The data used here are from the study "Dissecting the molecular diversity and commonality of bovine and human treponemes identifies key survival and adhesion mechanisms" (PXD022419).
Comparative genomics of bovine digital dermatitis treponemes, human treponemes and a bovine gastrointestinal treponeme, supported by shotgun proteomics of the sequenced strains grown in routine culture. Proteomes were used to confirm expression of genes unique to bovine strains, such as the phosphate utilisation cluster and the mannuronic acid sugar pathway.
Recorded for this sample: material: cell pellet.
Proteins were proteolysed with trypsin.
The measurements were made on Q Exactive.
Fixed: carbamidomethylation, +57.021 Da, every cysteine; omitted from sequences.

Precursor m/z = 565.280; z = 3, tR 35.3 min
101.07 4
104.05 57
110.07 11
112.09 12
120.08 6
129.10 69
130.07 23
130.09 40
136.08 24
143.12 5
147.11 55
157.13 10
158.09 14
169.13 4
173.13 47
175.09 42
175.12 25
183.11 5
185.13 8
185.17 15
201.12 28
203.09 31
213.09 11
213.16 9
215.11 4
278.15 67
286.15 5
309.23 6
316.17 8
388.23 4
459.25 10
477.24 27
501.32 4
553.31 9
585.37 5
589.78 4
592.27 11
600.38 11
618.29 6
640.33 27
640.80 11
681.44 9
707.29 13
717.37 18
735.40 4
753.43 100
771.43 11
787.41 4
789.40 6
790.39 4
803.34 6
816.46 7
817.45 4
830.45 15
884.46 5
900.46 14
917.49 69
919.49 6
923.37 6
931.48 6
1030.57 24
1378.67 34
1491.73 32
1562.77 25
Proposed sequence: MALVTVRTDDDSSAGR (prob. 0.99)
Mods: none; Chemical formula: C67H116N22O27S; Share of listed intensity explained: 29%; Cleavages seen: 9 of 15
Fragment assignments:
101.07 4 ?
104.05 57 immonium M
110.07 11 ?
112.09 12 immonium R-17
120.08 6 ?
129.10 69 ?
130.07 23 ?
130.09 40 ?
136.08 24 ?
143.12 5 ?
147.11 55 ?
157.13 10 ?
158.09 14 y1-17
169.13 4 ?
173.13 47 ?
175.09 42 a2
175.12 25 y1
183.11 5 ?
185.13 8 ?
185.17 15 ?
201.12 28 ?
203.09 31 b2
213.09 11 ?
213.16 9 ?
215.11 4 y2-17
278.15 67 ?
286.15 5 y3-17
309.23 6 ?
316.17 8 b3
388.23 4 ?
459.25 10 ?
477.24 27 y5
501.32 4 ?
553.31 9 ?
585.37 5 ?
589.78 4 y11^2+
592.27 11 y6
600.38 11 ?
618.29 6 ?
640.33 27 ?
640.80 11 ?
681.44 9 ?
707.29 13 y7
717.37 18 ?
735.40 4 ?
753.43 100 ?
771.43 11 ?
787.41 4 ?
789.40 6 ?
790.39 4 ?
803.34 6 ?
816.46 7 ?
817.45 4 ?
830.45 15 ?
884.46 5 ?
900.46 14 ?
917.49 69 ?
919.49 6 ?
923.37 6 y9
931.48 6 ?
1030.57 24 ?
1378.67 34 y13
1491.73 32 y14
1562.77 25 y15